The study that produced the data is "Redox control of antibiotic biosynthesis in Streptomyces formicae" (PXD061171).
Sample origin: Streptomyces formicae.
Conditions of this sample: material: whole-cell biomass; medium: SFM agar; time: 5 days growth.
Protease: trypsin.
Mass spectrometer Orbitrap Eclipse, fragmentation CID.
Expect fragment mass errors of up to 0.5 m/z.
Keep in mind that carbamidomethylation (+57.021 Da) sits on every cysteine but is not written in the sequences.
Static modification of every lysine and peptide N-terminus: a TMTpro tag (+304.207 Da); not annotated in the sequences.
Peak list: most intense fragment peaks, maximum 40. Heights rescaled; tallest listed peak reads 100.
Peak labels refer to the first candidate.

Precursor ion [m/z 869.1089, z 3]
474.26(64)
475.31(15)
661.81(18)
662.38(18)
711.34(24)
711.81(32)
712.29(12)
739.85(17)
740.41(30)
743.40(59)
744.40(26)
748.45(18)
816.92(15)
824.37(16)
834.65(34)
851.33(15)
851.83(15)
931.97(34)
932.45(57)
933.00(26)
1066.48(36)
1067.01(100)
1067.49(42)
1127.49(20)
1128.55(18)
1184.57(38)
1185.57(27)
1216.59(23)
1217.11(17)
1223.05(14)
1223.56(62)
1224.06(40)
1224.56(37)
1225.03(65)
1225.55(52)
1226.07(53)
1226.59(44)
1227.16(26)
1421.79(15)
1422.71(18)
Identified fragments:
474.26	y4
743.40	y7 +PGD
1127.49	y11
1184.57	y12 +G
661.81	b8^2+
1421.79	b9 +V
711.81	b9^2+
739.85	b10^2+ +G
824.37	b12^2+ +PA
931.97	b14^2+ +SE
1067.01	b17^2+ +PGD
1216.59	b20^2+ +LGE
475.31	y4 isotope
744.40	y7 isotope
1128.55	y11 isotope
1185.57	y12 isotope
Proposed peptides:
1. TGRPFSWWVGPASEPGDLGER: very likely
Molecular formula: C112[13C]7H174N30[15N]2O34
Bond coverage: 7 of 20
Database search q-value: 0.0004
From protein: Protein export cytoplasm protein SecA ATPase RNA helicase (KY5_6428c, A0A291QIW2)
Position in protein: 80-100
Taxon: Streptomyces formicae
Observed mass: 2604.305 Da
Order not shown by the fragments: T1-W8, P11-A12, S13-E14, P15-D17, L18-E20